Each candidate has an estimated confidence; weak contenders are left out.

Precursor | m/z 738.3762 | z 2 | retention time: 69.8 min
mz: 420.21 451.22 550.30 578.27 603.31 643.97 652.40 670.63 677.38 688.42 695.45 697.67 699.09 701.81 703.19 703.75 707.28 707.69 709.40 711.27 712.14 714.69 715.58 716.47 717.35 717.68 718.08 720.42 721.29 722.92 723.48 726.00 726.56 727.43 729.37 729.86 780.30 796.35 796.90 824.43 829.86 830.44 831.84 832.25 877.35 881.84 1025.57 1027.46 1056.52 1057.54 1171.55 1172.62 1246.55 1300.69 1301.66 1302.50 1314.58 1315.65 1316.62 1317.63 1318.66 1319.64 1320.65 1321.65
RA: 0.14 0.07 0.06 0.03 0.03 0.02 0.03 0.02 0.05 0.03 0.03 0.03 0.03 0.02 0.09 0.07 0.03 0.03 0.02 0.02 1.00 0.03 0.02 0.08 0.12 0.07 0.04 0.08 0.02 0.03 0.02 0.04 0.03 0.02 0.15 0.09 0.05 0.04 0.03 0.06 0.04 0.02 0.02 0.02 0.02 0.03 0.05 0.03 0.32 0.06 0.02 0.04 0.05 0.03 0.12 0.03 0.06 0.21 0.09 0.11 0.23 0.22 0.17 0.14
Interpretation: (tmtpro)-DGTVFSNFER (confidence 99%)
Modified residues: a TMTpro tag on the N-terminus
Elemental formula: C59[13C]7H99N15[15N]2O21
Monoisotopic mass: 1474.7377 Da
Precursor error: +0.1 ppm
Backbone bonds with an ion: 7 of 9
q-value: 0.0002
Taxon: Streptomyces formicae
Annotated peaks: y3 at 451.22, y5 at 652.40, y9 at 1056.52, b1 at 420.21, b3 at 578.27, b4 at 677.38, b5 at 824.43, b7 at 1025.57, b8 at 1172.62, b9 at 1301.66, a3 at 550.30, precursor-18^2 at 729.37, y9+i at 1057.54, b9+i at 1302.50

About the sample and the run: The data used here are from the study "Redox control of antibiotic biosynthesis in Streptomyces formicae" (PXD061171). This one is from Streptomyces formicae. Recorded for this sample: material: whole-cell biomass; medium: SFM agar; time: 5 days growth. Cleavage enzyme: trypsin. Fragmentation by CID; spectra measured on Orbitrap Eclipse. The fragment scans are low resolution (about ±0.5 m/z).